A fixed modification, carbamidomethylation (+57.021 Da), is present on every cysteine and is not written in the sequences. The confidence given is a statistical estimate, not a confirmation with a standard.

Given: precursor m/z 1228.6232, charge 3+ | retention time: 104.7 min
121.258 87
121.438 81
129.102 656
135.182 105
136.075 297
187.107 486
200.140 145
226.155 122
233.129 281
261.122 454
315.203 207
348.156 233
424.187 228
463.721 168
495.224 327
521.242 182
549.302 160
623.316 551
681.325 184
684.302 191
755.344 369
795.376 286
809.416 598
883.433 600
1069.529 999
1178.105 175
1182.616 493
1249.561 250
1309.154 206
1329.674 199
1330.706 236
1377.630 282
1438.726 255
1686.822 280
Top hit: YPSYGLNYYQQKPVALINNQFLPYPYYAKPA, 0.90
Modifications: none | Chemical formula: C179H251N39O46 | Precursor mass error: -0.6 ppm | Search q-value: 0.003 | From protein: Kappa-casein (CSN3, P02668) | Location: 56-86 | Residues the ladder does not order: Y1-P2, Y4-L6, Y8-Q10, K12-Q20, P23-Y24, P25-Y26, Y27-A28, P30-A31
Assignments:
121.258 87 ?
121.438 81 ?
129.102 656 ?
135.182 105 ?
136.075 297 immonium Y
187.107 486 y2
200.140 145 int AK
226.155 122 int KP
233.129 281 a2
261.122 454 b2
315.203 207 y3
348.156 233 b3
424.187 228 int YPY
463.721 168 ?
495.224 327 int PYYA
521.242 182 int PYPY
549.302 160 y5
623.316 551 int PYYAK
681.325 184 b6
684.302 191 int PYPYY
755.344 369 int PYPYYA
795.376 286 b7
809.416 598 y7
883.433 600 ?
1069.529 999 y9
1178.105 175 b20²⁺
1182.616 493 y10
1249.561 250 b10
1309.154 206 ?
1329.674 199 y11
1330.706 236 ?
1377.630 282 b11
1438.726 255 ?
1686.822 280 ?

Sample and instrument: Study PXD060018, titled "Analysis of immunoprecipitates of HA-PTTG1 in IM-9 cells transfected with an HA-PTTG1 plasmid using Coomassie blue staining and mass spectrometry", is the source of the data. Source organism: Homo sapiens. Recorded for this sample: strain: IM-9; material: cells; genotype: overexpression of HA-PTTG1; treatment: anti-HA immunoprecipitation (bait HA-PTTG1); extract: anti-HA agarose immunoprecipitate, SDS-PAGE gel bands. Proteins were proteolysed with trypsin. The instrument in this experiment was LTQ Orbitrap; ions were fragmented by HCD.